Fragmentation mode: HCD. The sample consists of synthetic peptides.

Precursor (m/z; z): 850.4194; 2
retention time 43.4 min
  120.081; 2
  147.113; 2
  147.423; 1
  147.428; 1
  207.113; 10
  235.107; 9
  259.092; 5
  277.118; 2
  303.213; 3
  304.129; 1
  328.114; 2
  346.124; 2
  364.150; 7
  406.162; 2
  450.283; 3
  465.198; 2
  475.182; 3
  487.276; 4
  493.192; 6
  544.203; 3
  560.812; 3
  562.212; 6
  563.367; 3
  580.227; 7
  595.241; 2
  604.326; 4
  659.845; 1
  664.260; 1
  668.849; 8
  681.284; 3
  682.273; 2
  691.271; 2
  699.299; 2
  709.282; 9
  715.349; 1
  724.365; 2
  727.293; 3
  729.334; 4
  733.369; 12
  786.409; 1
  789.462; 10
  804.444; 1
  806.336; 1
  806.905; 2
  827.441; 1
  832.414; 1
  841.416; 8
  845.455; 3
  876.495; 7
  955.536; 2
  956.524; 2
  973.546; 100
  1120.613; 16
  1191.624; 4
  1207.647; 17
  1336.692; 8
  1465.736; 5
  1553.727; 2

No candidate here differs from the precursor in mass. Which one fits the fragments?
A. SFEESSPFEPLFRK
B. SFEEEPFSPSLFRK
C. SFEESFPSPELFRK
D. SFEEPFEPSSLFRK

Option C. Matches (b and y ions) = 19 for A, 15 for B, 23 for C and 15 for D.

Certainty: 0.99
Assignments:
immonium F 120.081
y1 147.113
a2 207.113
b2 235.107
int(EE) 259.092
int(FE) 277.118
y2 303.213
int(EES-H2O) 328.114
int(EES) 346.124
b3 364.150
int(FEE) 406.162
y3 450.283
a4 465.198
b4-H2O 475.182
y8^2 487.276
b4 493.192
y9^2 560.812
b5-H2O 562.212
y4 563.367
b5 580.227
y10^2 604.326
y11-H2O^2 659.845
y11^2 668.849
a6 699.299
b6-H2O 709.282
y12-H2O^2 724.365
b6 727.293
y12^2 733.369
y6 789.462
b7-H2O 806.336
y13^2 806.905
p-H2O^2 841.416
y7 876.495
y8-H2O 955.536
y8-NH3 956.524
y8 973.546
y9 1120.613
y10 1207.647
y11 1336.692
y12 1465.736
b13 1553.727